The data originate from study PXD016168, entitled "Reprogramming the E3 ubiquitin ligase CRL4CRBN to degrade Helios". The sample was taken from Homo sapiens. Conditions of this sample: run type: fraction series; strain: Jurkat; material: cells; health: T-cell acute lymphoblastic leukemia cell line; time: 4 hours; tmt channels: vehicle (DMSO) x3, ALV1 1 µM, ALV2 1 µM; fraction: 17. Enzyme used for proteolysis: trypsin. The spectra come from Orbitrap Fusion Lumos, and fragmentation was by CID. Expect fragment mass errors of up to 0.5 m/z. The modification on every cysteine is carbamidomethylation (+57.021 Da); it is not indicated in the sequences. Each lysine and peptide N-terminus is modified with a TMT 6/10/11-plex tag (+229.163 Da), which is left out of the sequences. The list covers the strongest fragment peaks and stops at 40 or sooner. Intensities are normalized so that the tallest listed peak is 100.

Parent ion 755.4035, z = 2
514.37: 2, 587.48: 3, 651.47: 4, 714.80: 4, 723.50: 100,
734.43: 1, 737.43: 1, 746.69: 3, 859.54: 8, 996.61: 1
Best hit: NGLTEDM(+15.99)QK - 0.90
PTMs: oxidation on M7; Molecular formula: C57[13C]8H110N14[15N]2O22S; Calculated monoisotopic mass: 1508.7910 Da; Precursor mass error: +0.9 ppm; Source protein: Uncharacterized protein CXorf38 (CXorf38, Q8TB03); Organism: Homo sapiens; Order not shown by the fragments: N1-L3, T4-D6, M7-K9
Fragment ions: y(3) (651.47) | b(3) (514.37) | b(6) (859.54) | a(4) (587.48) | p-H2O(2+) (746.69)